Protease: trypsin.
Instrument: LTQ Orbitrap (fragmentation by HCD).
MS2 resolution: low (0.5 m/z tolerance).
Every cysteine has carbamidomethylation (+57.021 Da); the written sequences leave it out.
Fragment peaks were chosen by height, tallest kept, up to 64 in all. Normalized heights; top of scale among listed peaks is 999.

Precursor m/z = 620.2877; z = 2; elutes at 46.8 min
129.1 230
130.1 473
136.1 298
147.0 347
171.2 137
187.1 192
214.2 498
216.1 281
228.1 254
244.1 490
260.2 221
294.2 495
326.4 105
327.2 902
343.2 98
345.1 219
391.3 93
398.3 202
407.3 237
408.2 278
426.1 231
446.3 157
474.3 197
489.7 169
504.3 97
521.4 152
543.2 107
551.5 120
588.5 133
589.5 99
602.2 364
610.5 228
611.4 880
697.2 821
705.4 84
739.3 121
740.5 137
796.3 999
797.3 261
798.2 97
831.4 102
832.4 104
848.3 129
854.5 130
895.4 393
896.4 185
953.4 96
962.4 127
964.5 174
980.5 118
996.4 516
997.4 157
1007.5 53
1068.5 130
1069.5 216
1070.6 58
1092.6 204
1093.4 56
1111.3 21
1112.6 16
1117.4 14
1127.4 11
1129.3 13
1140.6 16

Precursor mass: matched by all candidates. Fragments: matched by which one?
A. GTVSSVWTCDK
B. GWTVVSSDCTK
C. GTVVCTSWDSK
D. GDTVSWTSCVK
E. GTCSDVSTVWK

Candidate B, GWTVVSSDCTK.

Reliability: confident
Assignments:
796.3: y7
327.2: b3-18
611.4: precursor-18^2+
697.2: y6
996.4: y9
244.1: b2
895.4: y8
147.0: y1
216.1: a2
408.2: y3
797.3: y7 isotope
426.1: b4-18
129.1: y1-18
345.1: b3
896.4: y8 isotope
997.4: y9 isotope
543.2: b5
832.4: b8
1093.4: b10